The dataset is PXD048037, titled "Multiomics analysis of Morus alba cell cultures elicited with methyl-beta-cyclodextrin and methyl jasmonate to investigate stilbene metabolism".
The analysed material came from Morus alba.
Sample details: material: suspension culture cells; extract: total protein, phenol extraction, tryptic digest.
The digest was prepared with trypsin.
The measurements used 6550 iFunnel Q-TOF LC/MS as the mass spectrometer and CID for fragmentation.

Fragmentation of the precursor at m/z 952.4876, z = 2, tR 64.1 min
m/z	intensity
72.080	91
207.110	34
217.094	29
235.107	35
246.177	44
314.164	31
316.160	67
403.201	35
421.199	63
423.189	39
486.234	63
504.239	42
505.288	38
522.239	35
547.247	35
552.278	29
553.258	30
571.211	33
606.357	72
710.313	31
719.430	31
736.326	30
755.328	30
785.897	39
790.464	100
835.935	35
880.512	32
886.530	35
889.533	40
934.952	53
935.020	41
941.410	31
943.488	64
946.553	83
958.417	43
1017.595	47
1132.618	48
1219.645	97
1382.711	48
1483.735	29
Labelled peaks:
mz,ion
246.177,y2
505.288,y5
719.430,y7
790.464,y8
889.533,y9
946.553,y10
1017.595,y11
1132.618,y12
1219.645,y13
1382.711,y14
1483.735,y15
785.897,y16++
235.107,b2
958.417,b9
217.094,b2-H2O
316.160,b3-H2O
403.201,b4-H2O
504.239,b5-H2O
207.110,a2
943.488,precursor-H2O++
72.080,immonium V
ID: FSVSTYSDAGVALTSTAVK
Estimated probability: 99%
Modifications: none | Chemical formula: C84H134N20O30 | Theoretical neutral mass: 1902.9575 Da | Precursor error: +1.7 ppm | Bond coverage: 13 of 18 | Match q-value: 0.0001 | Protein: Mitochondrial outer membrane protein porin 2 (L484_009397, W9RIY9) | Residues: 29-47 | Neutral mass: 1902.961 Da | Order not shown by the fragments: F1-S2, L13-T14, S15-A17, V18-K19